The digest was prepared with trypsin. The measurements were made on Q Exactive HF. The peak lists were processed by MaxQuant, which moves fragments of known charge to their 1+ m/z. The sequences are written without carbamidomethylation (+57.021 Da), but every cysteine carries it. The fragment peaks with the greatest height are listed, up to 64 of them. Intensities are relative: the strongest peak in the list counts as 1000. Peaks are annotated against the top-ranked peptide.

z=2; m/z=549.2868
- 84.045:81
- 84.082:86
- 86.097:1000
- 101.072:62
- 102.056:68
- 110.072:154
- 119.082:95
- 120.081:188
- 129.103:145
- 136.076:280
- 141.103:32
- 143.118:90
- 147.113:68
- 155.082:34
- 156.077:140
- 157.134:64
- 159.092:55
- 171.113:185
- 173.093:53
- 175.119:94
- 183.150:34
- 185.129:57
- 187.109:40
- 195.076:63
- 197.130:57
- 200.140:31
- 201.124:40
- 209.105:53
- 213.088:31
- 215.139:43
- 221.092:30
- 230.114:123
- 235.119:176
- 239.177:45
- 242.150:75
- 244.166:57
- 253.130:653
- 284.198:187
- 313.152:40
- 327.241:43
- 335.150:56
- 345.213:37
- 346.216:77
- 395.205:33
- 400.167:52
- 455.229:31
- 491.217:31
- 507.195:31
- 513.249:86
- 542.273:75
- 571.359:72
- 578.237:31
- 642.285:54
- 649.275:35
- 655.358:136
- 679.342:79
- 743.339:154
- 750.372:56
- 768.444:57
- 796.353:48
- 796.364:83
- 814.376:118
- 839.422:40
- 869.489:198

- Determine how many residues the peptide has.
  It contains 10 residues.

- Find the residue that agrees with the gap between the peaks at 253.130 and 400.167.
  Between the peaks lies a gap of 147.037, matching methionine (M) with oxidation, for which the residue mass is 147.035.

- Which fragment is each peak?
  immonium E-H2O (84.045), immonium L/I (86.097), immonium E (102.056), immonium H (110.072), a2 (143.118), int(AT-H2O) (155.082), y1 (156.077), int(LA-CO) (157.134), b2 (171.113), int(AT) (173.093), int(LA) (185.129), y2-H2O (235.119), int(GLA) (242.150), y2 (253.130), b3 (284.198), y3 (400.167), y8-H2O²⁺ (455.229), int(TELM[Oxidation]) (491.217), y4 (513.249), y5 (642.285), y6-CH4SO (679.342), y6 (743.339), y7-H2O (796.364), y7 (814.376)

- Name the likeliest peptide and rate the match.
  LGLATELM[Oxidation]PH (99%)

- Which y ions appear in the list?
  y1, y2, y3, y4, y5, y6 and y7.

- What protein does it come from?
  Biotin carboxylase (SMACR_09567, A0A8S8ZG96), residues 1657 to 1666.